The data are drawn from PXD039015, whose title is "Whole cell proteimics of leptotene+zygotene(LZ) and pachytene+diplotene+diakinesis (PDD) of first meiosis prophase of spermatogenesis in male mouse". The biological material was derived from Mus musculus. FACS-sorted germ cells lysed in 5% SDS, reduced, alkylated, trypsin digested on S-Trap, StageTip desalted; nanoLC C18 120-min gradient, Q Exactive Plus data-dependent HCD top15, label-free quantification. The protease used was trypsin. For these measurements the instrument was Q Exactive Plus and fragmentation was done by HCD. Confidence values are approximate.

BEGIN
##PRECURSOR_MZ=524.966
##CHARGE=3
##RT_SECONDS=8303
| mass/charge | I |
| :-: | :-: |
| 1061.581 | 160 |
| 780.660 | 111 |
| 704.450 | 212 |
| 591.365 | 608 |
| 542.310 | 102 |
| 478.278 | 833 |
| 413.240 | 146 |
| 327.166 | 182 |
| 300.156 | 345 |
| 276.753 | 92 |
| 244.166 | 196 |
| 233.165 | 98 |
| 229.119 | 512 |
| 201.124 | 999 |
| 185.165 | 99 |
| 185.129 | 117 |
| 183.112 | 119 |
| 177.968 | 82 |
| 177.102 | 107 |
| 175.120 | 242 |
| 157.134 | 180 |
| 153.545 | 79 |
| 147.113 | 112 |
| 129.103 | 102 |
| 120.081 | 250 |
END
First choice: DLALVNDQLLGFVR [99%]
Mods: none
Theoretical neutral mass: 1571.8671 Da
Explained intensity: 76%
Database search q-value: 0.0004
Organism: Mus musculus
Peak labels:
120.081 → Imm-F
157.134 → int LA-28
175.120 → y(1)
185.129 → int LA
201.124 → a(2)
229.119 → b(2)
300.156 → b(3)
413.240 → b(4)
478.278 → y(4)
591.365 → y(5)
704.450 → y(6)
1061.581 → y(9)